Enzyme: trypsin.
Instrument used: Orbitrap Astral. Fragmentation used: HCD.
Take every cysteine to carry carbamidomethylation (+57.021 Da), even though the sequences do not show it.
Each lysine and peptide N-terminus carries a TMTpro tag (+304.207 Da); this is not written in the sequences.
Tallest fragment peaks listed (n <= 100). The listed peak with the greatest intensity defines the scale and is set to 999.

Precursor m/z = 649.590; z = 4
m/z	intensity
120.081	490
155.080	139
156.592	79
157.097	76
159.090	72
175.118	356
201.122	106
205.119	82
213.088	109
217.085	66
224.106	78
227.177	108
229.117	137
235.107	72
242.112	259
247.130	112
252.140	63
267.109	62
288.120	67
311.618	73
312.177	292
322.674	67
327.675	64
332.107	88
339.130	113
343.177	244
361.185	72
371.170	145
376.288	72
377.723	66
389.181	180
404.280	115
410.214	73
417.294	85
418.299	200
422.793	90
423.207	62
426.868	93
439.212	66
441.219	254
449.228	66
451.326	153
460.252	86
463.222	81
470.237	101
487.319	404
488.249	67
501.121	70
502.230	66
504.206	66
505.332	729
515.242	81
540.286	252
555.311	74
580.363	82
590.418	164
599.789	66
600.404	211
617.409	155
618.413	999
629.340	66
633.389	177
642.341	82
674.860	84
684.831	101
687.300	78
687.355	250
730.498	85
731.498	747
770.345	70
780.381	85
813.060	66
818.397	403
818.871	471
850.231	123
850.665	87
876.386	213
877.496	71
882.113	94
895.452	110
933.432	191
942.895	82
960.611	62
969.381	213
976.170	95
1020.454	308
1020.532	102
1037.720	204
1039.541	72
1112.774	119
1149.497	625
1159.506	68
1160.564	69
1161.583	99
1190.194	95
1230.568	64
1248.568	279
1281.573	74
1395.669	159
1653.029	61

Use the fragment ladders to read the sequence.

The precursor sits at m/z 649.590 with charge 4+, so the neutral mass is 2594.331 Da.

For the y series, read from the C-terminus and start from water plus a proton (19.018):
y1 175.118: +156.100 = R
y2 312.177: +137.059 = H
y3 441.219: +129.042 = E
y4 540.286: +99.067 = V
y5 687.355: +147.069 = F
y6 818.397: +131.042 = M
y8 1020.454: +202.057 = a gap (could be D + S, in either order)
y9 1149.497: +129.043 = E
y10 1248.568: +99.071 = V
Going from the last y ion to the whole peptide (MH+): 1346.77 = a gap (residues unknown)

Beginning at a proton (1.007), read the b ions from the N-terminus:
b1 418.299: +417.292 = L/I with the terminal +304.21
b2 505.332: +87.033 = S
b3 618.413: +113.081 = L/I
b4 731.498: +113.085 = L/I

Given the precursor mass, the b ion at 731.498 and the y ion at 1248.568 break bonds that are 616.28 apart: a gap (residues unknown)

Sequence with mass gaps: LSLL[616.28]VE[202.057]MFVEHR. Each L may be isoleucine.

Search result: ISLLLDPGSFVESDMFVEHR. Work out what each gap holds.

The gap of 616.28 is LDPGSF, calculated 616.286.
The gap of 202.057 is SD, calculated 202.059.
Calculated mass 2594.338 Da; observed 2594.331 Da.

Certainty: very strong
Annotated peaks:
  120.081 Imm-F
  155.080 internal-PG
  156.592 y2 2+
  175.118 y1
  201.122 internal-SL
  213.088 internal-DP
  227.177 internal-LL
  229.117 internal-LD
  235.107 internal-SF
  242.112 internal-PGS
  267.109 internal-EH
  312.177 y2
  332.107 internal-ESD
  389.181 internal-PGSF
  418.299 b1
  423.207 y3-H2O
  441.219 y3
  487.319 b2-H2O
  488.249 internal-PGSFV
  505.332 b2
  540.286 y4
  590.418 a3
  600.404 b3-H2O
  618.413 b3
  687.355 y5
  731.498 b4
  770.345 y13 2+
  818.397 y6
  818.871 y14 2+
  876.386 y15 2+
  1020.454 y8
  1149.497 y9
  1248.568 y10